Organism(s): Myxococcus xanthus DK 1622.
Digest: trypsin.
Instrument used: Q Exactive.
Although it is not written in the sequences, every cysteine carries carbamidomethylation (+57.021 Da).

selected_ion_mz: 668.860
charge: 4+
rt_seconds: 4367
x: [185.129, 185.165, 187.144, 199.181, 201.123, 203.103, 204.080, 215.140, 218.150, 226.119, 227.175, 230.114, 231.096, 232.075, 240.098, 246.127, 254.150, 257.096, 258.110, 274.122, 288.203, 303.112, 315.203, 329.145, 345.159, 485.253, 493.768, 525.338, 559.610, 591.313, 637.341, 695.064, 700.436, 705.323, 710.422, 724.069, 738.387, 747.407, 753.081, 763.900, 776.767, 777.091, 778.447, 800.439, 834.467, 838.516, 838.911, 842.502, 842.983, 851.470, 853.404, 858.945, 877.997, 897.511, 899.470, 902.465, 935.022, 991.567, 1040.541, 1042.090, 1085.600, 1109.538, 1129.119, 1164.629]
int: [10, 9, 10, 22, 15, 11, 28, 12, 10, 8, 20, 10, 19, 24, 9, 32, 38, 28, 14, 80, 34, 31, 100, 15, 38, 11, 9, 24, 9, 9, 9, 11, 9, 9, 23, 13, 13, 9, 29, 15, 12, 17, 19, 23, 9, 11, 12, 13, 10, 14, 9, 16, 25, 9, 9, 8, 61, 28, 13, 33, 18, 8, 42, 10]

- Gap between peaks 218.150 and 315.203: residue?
  Observed 97.053, residue mass 97.053, matched to proline (P).

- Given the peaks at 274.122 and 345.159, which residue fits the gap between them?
  The spacing comes out at 71.037. That corresponds to alanine (A), residue mass 71.037.

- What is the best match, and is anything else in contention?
  LCAASSTLNAQSVRDFLKGQPIPAK [confident]

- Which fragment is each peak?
  int. TL-CO: 187.14
y2-NH3: 201.12
int. CA-CO: 204.08
int. TL: 215.14
y2: 218.15
int. QP: 226.12
int. AAS: 230.11
int. CA: 232.08
a2: 246.13
b2: 274.12
int. CAA: 303.11
y3: 315.20
b3: 345.16
y5: 525.34
y19³⁺: 695.06
y7: 710.42
y20³⁺: 724.07
y21³⁺: 753.08
y22³⁺: 776.77
y14²⁺: 778.45
y23³⁺: 800.44
y8: 838.52
y16²⁺: 878.00
y17²⁺: 935.02
y18²⁺: 991.57
y19²⁺: 1042.09
y20²⁺: 1085.60
y21²⁺: 1129.12
y22²⁺: 1164.63
Probably co-isolated: RIEAGEIEAALLTHPDIR, charge 3, m/z 668.70; its peaks: y2 288.20, y5 637.34, y6 738.39, y7 851.47, b10 1040.54